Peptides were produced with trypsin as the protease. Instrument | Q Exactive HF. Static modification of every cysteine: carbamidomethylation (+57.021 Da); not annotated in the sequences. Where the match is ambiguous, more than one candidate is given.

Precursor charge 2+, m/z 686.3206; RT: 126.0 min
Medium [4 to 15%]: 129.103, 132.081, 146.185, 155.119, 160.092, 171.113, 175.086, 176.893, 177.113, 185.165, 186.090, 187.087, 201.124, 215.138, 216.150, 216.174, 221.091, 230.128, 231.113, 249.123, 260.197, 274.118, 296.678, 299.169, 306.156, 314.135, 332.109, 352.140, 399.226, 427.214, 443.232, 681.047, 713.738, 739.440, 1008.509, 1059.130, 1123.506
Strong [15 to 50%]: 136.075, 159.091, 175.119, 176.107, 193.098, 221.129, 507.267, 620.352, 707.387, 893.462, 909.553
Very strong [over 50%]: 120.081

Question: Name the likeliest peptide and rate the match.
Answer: FTDDWSLAFNR
Posterior probability: 0.99

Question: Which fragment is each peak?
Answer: F immonium 120.081 | y6 707.387 | W immonium 159.091 | y1 175.119 | a2 221.129 | y7 893.462 | y5 620.352 | y4 507.267 | y9 1123.506 | b2 249.123 | TDD internal 332.109 | SL internal 201.124 | b2-H2O 231.113 | WS internal 274.118

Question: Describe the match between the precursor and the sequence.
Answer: From the calculated m/z, 686.3200, an error of +0.8 ppm follows.

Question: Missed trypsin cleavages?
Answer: The peptide contains none.